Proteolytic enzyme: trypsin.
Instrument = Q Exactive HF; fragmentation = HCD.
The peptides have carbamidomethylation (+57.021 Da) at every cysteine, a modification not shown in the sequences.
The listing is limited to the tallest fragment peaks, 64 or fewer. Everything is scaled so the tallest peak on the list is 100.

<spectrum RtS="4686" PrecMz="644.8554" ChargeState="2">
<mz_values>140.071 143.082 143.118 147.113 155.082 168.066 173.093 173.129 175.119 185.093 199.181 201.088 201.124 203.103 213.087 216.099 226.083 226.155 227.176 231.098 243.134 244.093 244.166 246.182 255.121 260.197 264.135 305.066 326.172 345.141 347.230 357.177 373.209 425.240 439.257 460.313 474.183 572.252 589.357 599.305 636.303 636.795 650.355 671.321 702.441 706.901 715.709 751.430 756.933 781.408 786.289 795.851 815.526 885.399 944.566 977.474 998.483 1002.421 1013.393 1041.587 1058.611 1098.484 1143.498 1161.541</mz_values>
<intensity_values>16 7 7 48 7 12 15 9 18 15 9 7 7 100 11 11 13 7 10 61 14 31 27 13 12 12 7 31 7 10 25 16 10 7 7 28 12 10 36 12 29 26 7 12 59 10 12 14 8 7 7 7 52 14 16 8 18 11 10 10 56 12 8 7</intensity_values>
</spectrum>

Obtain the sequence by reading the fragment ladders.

The precursor is at m/z 644.8554, its charge is 2+, and its neutral mass is 1287.696 Da.

y series, C-terminal residue first, counted from water plus a proton (19.018):
y1 147.113: +128.095 = K
y2 246.182: +99.069 = V
y3 347.230: +101.048 = T
y4 460.313: +113.083 = L/I
y5 589.357: +129.044 = E
y6 702.441: +113.084 = L/I
y7 815.526: +113.085 = L/I
y8 944.566: +129.040 = E
y9 1058.611: +114.045 = N
How far from the last y ion to MH+? 230.09 = a gap consistent with E + T, or M + V

Here is the b series, read from the N-terminus and starting from a proton (1.007):
b2 231.098: +230.091 = a gap consistent with E + T, or M + V
b3 345.141: +114.043 = N
b4 474.183: +129.042 = E

Partial sequence: <gap 230.091>NELLELTVK. Mass does not tell L from I, so L stands for either.

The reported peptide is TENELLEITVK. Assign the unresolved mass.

- TE: calculated 230.090, observed 230.091
Whole peptide: calculated 1287.692 Da, measured 1287.696.

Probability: 99%
Annotated peaks: y1 = 147.11, internal TV-CO = 173.13, internal LL-CO = 199.18, internal TV = 201.12, a2 = 203.10, b2-H2O = 213.09, internal EN-CO = 216.10, internal EN-H2O = 226.08, internal LL = 227.18, b2 = 231.10, internal EL = 243.13, internal EN = 244.09, y2 = 246.18, b3 = 345.14, y3 = 347.23, internal NEL = 357.18, y4 = 460.31, b4 = 474.18, y5 = 589.36, y6 = 702.44, y7 = 815.53, y8 = 944.57, y9-NH3 = 1041.59, y9 = 1058.61